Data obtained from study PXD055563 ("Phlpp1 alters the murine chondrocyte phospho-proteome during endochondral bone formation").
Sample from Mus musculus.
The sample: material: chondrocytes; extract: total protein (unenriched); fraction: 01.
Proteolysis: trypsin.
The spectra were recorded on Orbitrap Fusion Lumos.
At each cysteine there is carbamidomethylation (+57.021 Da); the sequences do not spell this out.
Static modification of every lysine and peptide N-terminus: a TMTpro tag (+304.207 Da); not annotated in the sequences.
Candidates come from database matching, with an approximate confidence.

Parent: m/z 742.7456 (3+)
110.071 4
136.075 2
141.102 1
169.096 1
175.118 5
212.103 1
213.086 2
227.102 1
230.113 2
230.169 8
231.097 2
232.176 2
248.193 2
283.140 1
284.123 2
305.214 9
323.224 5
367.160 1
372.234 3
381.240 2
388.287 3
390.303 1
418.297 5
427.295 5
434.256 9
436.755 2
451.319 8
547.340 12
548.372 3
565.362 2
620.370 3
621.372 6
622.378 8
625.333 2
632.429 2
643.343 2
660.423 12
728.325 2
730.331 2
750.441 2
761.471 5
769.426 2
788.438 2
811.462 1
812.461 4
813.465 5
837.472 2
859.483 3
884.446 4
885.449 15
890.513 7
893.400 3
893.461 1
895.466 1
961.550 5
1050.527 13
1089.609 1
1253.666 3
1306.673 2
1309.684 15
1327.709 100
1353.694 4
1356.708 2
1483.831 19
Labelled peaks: 305.214 -> cleaved tag; 434.256 -> b1+; 451.319 -> y1+; 547.340 -> b2+; 565.362 -> y2+; 622.378 -> y3+; 632.429 -> a3+; 660.423 -> b3+; 750.441 -> y5+; 761.471 -> b4+; 837.472 -> y6+; 890.513 -> b5+; 961.550 -> b6+; 1089.609 -> b7+
Candidate: ELITEAQTQASGAGNK
Probability correct: 99%
Chemical formula: C82[13C]14H162N22[15N]4O33; Theoretical neutral mass: 2225.2149 Da; Share of listed intensity explained: 23%; Backbone bonds with an ion: 12 of 15; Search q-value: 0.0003; Protein: Nucleolar MIF4G domain-containing protein 1 (Nom1, Q3UFM5); Neutral mass: 2225.215 Da; Stretches of unproven order: T8-A10, G12-A13